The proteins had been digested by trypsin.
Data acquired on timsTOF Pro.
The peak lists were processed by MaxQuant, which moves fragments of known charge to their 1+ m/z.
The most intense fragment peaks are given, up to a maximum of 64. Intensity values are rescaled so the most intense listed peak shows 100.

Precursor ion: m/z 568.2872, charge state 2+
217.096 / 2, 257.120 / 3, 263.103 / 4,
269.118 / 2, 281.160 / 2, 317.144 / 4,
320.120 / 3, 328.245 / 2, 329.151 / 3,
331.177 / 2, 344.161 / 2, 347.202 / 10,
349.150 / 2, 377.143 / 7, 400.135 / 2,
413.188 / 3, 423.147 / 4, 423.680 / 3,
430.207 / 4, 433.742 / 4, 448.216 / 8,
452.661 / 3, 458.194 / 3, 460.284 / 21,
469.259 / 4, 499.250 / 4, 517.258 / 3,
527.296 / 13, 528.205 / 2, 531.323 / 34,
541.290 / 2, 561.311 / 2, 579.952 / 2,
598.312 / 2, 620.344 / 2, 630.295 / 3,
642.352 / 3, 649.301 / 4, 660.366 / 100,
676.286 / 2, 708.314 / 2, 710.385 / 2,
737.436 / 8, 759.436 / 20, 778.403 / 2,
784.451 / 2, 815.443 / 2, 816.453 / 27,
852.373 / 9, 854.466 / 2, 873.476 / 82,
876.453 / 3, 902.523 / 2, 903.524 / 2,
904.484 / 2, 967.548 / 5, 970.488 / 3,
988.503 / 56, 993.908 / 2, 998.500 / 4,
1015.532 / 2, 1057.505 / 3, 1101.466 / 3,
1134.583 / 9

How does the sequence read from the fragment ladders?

Precursor m/z = 568.2872, charge = 2+, neutral mass = 1134.560 Da.

For the y series, read from the C-terminus and start from water plus a proton (19.018):
y? 347.202: +328.184 = a gap, left open
y? 460.284: +113.082 = L/I
y? 531.323: +71.039 = A
y? 660.366: +129.043 = E
y? 759.436: +99.070 = V
y? 816.453: +57.017 = G
y? 873.476: +57.023 = G
y? 988.503: +115.027 = D
Last y ion to MH+: 147.06 = F

In the b series, reading runs from the N-terminus and begins at a proton (1.007):
b2 263.103: +262.096 = a gap that could be D + F, or M + M
b3 320.120: +57.017 = G
b4 377.143: +57.023 = G
b? 676.286: +299.143 = a gap, left open

These singly charged ions give only part of the sequence: FDGGVEAL<328.184>. Mass does not tell L from I, so L stands for either.

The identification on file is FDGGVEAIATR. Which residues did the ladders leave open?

ATR weighs 328.186, for the gap of 328.184.
Whole peptide: calculated 1134.567 Da, measured 1134.560.

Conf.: very high
Fragment annotation:
- b2, 263.10
- b3, 320.12
- y3, 347.20
- a4, 349.15
- b4, 377.14
- b5-H2O, 458.19
- y4, 460.28
- y5, 531.32
- y6-H2O, 642.35
- y6, 660.37
- b7, 676.29
- y7, 759.44
- y8, 816.45
- y9, 873.48
- y10-H2O, 970.49
- y10, 988.50